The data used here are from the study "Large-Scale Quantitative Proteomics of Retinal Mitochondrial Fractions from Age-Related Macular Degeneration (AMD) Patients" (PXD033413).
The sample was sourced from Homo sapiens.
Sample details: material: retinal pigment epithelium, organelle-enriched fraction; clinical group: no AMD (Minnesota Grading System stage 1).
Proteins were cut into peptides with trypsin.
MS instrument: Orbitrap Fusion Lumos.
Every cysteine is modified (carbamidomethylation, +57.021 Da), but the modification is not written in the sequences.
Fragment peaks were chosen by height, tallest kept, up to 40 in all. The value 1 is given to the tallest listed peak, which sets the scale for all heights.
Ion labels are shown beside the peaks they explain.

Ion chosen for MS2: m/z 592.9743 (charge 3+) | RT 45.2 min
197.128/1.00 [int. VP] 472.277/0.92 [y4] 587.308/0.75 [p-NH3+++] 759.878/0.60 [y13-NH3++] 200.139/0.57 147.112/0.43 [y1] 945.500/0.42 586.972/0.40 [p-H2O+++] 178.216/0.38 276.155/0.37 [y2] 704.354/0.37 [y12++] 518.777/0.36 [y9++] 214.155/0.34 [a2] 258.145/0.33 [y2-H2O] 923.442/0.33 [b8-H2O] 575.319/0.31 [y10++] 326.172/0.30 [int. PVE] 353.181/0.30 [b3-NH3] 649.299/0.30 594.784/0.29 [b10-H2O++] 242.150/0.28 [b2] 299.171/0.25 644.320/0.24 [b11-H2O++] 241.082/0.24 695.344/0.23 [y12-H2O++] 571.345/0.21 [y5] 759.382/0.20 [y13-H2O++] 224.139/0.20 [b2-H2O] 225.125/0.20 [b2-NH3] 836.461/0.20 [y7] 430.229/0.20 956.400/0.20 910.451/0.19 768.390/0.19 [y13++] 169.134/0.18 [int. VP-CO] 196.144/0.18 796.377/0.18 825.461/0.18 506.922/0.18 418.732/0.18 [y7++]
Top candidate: QLQEELAEHQVPVEK (99%)
Modifications: none
Formula: C77H125N21O27
Calculated monoisotopic mass: 1775.9054 Da
Matched intensity: 74%
Bond coverage: 9 of 14